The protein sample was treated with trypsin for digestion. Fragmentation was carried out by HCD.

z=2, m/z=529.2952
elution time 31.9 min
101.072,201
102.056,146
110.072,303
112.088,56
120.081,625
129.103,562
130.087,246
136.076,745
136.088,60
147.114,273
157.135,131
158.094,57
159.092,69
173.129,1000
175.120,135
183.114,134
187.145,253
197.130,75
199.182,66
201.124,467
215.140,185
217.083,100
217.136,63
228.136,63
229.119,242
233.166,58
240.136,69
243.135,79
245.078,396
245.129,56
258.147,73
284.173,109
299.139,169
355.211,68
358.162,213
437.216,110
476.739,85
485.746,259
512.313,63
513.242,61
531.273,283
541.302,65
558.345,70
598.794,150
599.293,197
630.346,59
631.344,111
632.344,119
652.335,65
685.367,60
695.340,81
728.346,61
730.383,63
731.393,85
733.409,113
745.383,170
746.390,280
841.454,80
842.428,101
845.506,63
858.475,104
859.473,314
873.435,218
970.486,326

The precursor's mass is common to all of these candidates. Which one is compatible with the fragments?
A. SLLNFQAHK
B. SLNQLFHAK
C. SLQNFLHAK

Candidate A.

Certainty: almost certain
Explained peaks:
y1 147.114
y2 284.173
y3 355.211
y5 630.346
b2 201.124
y1-H2O 129.103
y1-NH3 130.087
b2-H2O 183.114
b6-H2O 685.367
a2 173.129
imm(Q) 101.072
imm(H) 110.072
imm(F) 120.081